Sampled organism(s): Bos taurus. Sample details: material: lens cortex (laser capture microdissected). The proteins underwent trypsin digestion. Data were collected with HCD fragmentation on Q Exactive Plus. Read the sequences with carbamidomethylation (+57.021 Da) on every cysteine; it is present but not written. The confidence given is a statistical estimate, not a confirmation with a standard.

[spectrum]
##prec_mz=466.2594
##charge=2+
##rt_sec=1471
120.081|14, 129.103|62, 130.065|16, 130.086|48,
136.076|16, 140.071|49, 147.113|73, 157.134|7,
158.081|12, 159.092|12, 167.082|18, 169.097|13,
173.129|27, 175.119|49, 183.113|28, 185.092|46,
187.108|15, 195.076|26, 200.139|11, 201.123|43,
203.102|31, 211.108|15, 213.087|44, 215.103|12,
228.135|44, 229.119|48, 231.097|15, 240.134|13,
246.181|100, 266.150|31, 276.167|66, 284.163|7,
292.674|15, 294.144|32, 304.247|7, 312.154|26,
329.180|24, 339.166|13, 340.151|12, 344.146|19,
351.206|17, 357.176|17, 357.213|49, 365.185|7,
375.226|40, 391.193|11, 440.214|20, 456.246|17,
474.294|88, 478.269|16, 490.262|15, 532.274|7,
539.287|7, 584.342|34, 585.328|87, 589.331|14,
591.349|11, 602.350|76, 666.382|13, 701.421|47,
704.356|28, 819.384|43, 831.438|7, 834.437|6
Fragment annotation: 147.113 -> y1, 246.181 -> y2, 375.226 -> y3, 474.294 -> y4, 602.350 -> y5, 701.421 -> y6, 231.097 -> b2, 129.103 -> y1-H2O, 130.086 -> y1-NH3, 357.213 -> y3-H2O, 584.342 -> y5-H2O, 585.328 -> y5-NH3, 292.674 -> y5-H2O 2+, 213.087 -> b2-H2O, 312.154 -> b3-H2O, 440.214 -> b4-H2O, 539.287 -> b5-H2O, 203.102 -> a2, 173.129 -> internal-TV-CO, 183.113 -> internal-TV-H2O, 200.139 -> internal-VQ-CO, 201.123 -> internal-TV, 211.108 -> internal-VE-H2O, 228.135 -> internal-VQ, 229.119 -> internal-VE, 329.180 -> internal-TVQ, 339.166 -> internal-QVE-H2O, 357.176 -> internal-QVE, 456.246 -> internal-VQVE
What it could be:
1) ETVQVEVK (very strong)
Precursor mass error: +2.2 ppm; Explained intensity: 63%; Backbone bonds with an ion: 6 of 7; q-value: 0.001; Species: Bos taurus; Observed mass: 930.504 Da; Order not fixed by the main ion series: E1-T2